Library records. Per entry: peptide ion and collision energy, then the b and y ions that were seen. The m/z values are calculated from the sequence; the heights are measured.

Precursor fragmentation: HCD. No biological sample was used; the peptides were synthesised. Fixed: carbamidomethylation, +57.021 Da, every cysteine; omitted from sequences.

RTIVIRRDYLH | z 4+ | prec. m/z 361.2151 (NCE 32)
337.545:100.0 b8+++
156.077:68.8 y1
371.240:25.3 b3
391.900:20.5 b9+++
258.156:14.0 b2
429.595:10.7 b10+++
429.251:5.5 y10+++
299.203:5.2 b7+++
269.161:4.7 y2
470.309:4.4 b4
536.307:3.0 y8++
643.372:2.4 y10++
395.568:2.3 y9+++
432.224:2.2 y3
587.346:1.7 b9++
643.888:1.6 b10++
370.250:1.5 b6++
592.849:1.4 y9++
486.772:1.3 y7++
357.873:1.0 y8+++
448.301:1.0 b7++
505.815:1.0 b8++
352.180:0.9 y5++
324.851:0.6 y7+++
547.251:0.6 y4
583.393:0.5 b5
703.352:0.3 y5
739.494:0.2 b6
235.658:0.2 b4++
287.156:0.1 y6+++

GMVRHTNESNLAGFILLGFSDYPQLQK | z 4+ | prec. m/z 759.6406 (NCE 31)
757.862:100.0 b14++
684.328:76.2 b13++
814.404:71.4 b15++
870.946:38.0 b16++
613.367:36.3 y5
1182.579:29.9 y10
978.489:21.8 y8
620.299:16.8 b11++
655.817:16.8 b12++
776.430:15.4 y6
955.999:14.6 b18++
891.457:14.5 y7
563.757:10.3 b10++
1125.557:9.7 y9
1295.663:8.7 y11
147.113:8.4 y1
927.488:7.9 b17++
388.255:6.5 y3
1130.563:4.8 b21++
682.345:4.7 b6
543.272:4.0 b15+++
275.171:4.0 y2
581.298:3.4 b5
307.187:3.4 y5++
648.335:3.1 y11++
563.282:3.1 y9++
456.554:2.7 b13+++
505.577:2.6 b14+++
1367.648:2.4 b13
1310.627:2.3 b12
925.431:2.2 b8
715.702:2.0 b20+++
1408.747:1.8 y12
437.547:1.7 b12+++
580.966:1.6 b16+++
506.735:1.4 b9++

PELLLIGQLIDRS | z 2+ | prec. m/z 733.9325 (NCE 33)
340.187:100.0 b3
227.103:83.3 b2
788.426:61.3 y7
901.510:46.5 y8
453.271:44.9 b4
1014.594:35.6 y9
566.355:25.0 b5
262.151:18.3 y2
1127.678:18.1 y10
1240.762:13.3 y11
377.178:6.3 y3
490.262:5.9 y4
603.346:5.6 y5
731.405:5.6 y6
1369.805:4.1 y12
679.439:3.7 b6
864.519:0.9 b8
366.206:0.9 y6++
681.411:0.7 b12++
977.603:0.6 b9
736.460:0.5 b7
507.801:0.3 y9++
106.050:0.1 y1